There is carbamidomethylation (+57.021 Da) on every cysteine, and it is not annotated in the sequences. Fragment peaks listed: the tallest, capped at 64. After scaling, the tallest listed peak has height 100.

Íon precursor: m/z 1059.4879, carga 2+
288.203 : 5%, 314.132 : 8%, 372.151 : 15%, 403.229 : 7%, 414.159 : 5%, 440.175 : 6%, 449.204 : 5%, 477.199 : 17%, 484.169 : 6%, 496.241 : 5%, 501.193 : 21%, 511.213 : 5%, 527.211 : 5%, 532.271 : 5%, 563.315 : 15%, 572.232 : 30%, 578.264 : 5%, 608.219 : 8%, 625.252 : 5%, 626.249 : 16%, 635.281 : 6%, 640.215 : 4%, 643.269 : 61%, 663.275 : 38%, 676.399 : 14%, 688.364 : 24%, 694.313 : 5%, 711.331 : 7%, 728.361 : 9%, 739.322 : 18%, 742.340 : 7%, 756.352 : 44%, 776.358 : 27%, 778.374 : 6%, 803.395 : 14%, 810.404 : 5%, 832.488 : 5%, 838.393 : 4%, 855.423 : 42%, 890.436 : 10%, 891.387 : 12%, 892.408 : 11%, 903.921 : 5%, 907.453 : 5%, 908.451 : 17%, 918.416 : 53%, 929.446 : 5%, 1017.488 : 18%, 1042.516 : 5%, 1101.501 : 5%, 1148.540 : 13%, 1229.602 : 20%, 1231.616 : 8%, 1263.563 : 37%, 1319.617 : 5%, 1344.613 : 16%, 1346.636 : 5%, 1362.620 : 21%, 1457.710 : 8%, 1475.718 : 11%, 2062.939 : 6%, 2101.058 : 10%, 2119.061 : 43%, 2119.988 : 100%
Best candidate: DQQEAALVDMVN[+0.9840]DGVEDLR
Confidence in the match: 0.99
Runners-up: none found
Modified residues: deamidation on N12
Molecular formula: C86H140N24O36S
Theoretical neutral mass: 2116.9583 Da
Precursor error: +1.4 ppm
Explained intensity: 52%
Bond coverage: 14 of 18
Protein: Glutathione S-transferase P (GSTP1, P09211)
Organism: Homo sapiens
Neutral mass: 2116.961 Da
Residues whose order the peaks leave open: D1-Q3, G14-V15, L18-R19
Peak assignments: {"643.269": "b6", "918.416": "y8", "756.352": "b7", "855.423": "b8", "1263.563": "y11", "572.232": "b5", "688.364": "y6", "1362.620": "y12", "501.193": "b4", "1017.488": "y9", "739.322": "b7-NH3", "626.249": "b6-NH3", "1344.613": "y12-H2O", "372.151": "b3", "803.395": "y7", "1148.540": "y10", "1475.718": "y13", "728.361": "a7", "1457.710": "y13-H2O", "403.229": "y3", "484.169": "b4-NH3", "288.203": "y2", "1101.501": "b10", "532.271": "y4", "625.252": "b6-H2O", "838.393": "b8-NH3"}

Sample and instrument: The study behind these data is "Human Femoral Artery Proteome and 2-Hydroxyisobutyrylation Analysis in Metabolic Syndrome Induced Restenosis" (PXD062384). Taxon: Homo sapiens. The proteins underwent trypsin digestion. The instrument in this experiment was timsTOF Pro. Fragment m/z values are singly charged equivalents where a charge could be assigned, and as recorded otherwise.